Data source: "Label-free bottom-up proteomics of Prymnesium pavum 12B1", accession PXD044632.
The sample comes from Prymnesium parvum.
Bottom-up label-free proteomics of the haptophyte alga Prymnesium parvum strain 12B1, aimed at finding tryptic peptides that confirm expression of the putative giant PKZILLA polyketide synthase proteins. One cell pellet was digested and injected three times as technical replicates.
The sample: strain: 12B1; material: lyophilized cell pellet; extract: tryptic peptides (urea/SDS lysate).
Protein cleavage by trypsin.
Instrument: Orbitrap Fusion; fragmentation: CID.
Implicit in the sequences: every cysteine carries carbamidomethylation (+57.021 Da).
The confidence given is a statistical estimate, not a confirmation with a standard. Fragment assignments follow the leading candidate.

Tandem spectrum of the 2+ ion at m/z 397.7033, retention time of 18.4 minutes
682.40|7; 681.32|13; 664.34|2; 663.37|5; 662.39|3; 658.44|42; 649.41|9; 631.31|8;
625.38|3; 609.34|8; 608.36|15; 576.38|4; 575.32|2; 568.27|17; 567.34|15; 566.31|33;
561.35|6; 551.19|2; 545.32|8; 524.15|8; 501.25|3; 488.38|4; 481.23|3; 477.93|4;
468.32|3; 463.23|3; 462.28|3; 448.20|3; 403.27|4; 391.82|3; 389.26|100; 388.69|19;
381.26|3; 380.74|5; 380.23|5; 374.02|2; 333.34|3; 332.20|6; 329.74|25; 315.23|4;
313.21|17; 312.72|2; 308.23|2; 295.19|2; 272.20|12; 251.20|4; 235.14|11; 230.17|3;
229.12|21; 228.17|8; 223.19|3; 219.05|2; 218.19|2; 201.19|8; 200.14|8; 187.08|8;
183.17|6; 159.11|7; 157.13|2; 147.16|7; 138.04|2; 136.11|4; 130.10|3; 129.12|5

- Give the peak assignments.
  y3 +GQK = 332.20, y5 +YA = 566.31, b2 +ID = 229.12, b4 +YA = 463.23

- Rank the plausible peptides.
  IDYAGQK [almost certain, 98%]

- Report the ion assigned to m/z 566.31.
  You are looking at y5 at m/z 566.31, which corresponds to the last 5 residues (YAGQK), charge 1+.

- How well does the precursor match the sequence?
  Taking 397.7058 as the calculated m/z, the error equals -6.2 ppm.